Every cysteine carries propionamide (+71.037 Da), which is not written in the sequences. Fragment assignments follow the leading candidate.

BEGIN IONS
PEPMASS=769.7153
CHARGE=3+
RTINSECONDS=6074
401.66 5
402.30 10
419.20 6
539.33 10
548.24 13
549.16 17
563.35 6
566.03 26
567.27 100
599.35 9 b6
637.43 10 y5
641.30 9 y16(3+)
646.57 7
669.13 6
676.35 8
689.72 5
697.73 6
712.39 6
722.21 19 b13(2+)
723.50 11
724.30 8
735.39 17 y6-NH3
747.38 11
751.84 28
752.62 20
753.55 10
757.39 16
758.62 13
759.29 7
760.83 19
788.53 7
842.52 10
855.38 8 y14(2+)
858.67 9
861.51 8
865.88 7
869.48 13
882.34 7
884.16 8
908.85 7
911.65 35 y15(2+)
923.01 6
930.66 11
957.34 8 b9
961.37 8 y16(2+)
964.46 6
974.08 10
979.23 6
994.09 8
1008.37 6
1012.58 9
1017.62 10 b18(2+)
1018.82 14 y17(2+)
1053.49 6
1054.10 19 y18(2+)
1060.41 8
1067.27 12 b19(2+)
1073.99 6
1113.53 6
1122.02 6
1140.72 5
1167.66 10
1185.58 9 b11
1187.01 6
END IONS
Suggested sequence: TVADVLN[Deamidated]DKDIQEIDYEAVR (likely); TVADVLNDKDIQ[Deamidated]EIDYEAVR (unlikely)
Species: Eubacterium maltosivorans | Measured neutral mass: 2306.124 Da

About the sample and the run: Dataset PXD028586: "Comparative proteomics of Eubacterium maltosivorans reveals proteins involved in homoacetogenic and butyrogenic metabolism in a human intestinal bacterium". The sample originates from Eubacterium maltosivorans. Sample conditions: material: cells; time: late exponential phase. Cleavage enzyme: trypsin. Instrument: LTQ Orbitrap (fragmentation by CID). MS2 resolution: low (0.5 m/z tolerance).